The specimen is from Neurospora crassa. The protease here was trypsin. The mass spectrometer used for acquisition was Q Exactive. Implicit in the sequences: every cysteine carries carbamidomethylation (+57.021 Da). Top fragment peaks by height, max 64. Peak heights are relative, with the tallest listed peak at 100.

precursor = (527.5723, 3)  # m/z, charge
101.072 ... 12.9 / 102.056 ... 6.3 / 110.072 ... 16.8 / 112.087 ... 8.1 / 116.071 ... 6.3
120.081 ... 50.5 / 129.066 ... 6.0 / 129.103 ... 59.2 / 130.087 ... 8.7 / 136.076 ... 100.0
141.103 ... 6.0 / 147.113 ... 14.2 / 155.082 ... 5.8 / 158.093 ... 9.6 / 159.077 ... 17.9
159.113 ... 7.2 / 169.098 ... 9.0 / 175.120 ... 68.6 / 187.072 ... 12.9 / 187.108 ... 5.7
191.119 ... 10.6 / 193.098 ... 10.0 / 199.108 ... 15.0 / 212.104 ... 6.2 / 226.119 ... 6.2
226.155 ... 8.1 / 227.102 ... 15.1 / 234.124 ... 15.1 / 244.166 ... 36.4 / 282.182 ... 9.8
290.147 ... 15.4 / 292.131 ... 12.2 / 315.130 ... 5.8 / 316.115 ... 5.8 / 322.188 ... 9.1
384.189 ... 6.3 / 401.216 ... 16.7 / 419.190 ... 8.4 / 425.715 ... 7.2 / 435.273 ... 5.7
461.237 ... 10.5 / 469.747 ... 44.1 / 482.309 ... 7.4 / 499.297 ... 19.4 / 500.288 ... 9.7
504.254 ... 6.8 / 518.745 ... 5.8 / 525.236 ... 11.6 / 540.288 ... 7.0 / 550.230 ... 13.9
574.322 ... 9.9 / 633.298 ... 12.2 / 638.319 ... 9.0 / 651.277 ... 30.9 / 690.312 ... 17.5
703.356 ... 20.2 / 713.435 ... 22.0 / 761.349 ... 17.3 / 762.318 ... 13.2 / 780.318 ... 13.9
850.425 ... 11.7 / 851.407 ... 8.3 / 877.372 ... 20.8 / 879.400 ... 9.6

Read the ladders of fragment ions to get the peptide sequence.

The uncharged mass of the precursor at m/z 527.5723 (3+) is 1579.695 Da.

Here is the y series, read from the C-terminus and starting from water plus a proton (19.018):
y1 175.120: +156.102 = R
y2 290.147: +115.027 = D
y3 419.190: +129.043 = E
y4 550.230: +131.040 = M
y5 651.277: +101.047 = T
y6 780.318: +129.041 = E
y7 877.372: +97.054 = P
Interval from the last y ion to the full peptide (MH+): 703.33 = a gap of unknown composition

b series, N-terminal end first, starting from the mass of a proton (1.007):
b ion 504.254: +503.247 = a gap of unknown composition
b ion 633.298: +129.044 = E

Given the precursor mass, the b ion at 633.298 and the y ion at 877.372 break bonds that are 71.04 apart: A

Partial sequence: [gap 503.247]EAPETMEDR.

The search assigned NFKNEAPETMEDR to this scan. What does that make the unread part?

Gap 503.247 -> NFKN (503.249)
Whole peptide: calculated 1579.694 Da, measured 1579.695.

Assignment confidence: firm, 99%
Explained peaks:
m/z 102.056: Imm-E
m/z 112.087: Imm-R-NH3
m/z 120.081: Imm-F
m/z 158.093: y1-NH3
m/z 175.120: y1
m/z 234.124: a2
m/z 290.147: y2
m/z 315.130: int NEA
m/z 419.190: y3
m/z 504.254: b4
m/z 550.230: y4
m/z 633.298: b5
m/z 651.277: y5
m/z 762.318: y6-H2O
m/z 780.318: y6
m/z 877.372: y7